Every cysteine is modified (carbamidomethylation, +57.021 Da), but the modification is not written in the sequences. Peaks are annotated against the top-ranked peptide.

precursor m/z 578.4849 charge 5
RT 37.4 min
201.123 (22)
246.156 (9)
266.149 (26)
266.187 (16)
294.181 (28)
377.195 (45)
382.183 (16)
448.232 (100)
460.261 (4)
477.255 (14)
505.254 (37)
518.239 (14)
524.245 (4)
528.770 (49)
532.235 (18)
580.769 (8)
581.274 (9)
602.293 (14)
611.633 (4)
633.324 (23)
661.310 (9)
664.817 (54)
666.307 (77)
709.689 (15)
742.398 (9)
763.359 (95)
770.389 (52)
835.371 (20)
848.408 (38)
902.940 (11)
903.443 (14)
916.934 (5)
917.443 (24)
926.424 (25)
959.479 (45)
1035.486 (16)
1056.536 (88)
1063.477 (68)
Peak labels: 246.156 y2 +AR, 377.195 y3 +M, 448.232 y4 +A, 666.307 y6 +SM, 763.359 y7 +P, 382.183 y7^2, 959.479 y9 +PV, 1056.536 y10 +P, 528.770 y10^2, 524.245 b5, 661.310 b6 +H, 926.424 b8 +HQ, 1063.477 b9 +H, 532.235 b9^2, 580.769 b10^2 +P, 664.817 b12^2 +PA, 848.408 b17^2, 916.934 b18^2 +H, 611.633 b18^3, 201.123 a2, 1035.486 a9, 266.149 int(PPA), 294.181 int(PPV), 505.254 int(PAAAGH), 581.274 b10^2 13C
Ranking:
* VETGHHHQHPPAPAAAGHPPVPSMAMAR, probability 99%
PTMs: none; Theoretical neutral mass: 2887.3871 Da; Error: +0.4 ppm; Cleavages seen: 14 of 27

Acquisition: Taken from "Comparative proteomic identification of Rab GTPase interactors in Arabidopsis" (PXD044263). Source organism: Arabidopsis thaliana. Recorded for this sample: strain: Col-0; material: roots; treatment: naphthyl acetic acid; dose: 5 µM; time: 3 days after treatment (17 days growth); medium: 0.3x Murashige and Skoog, 1% sucrose, liquid; extract: anti-GFP co-immunoprecipitation of crosslinked microsomes. The proteins were cleaved with trypsin. Instrument for these spectra: Q Exactive.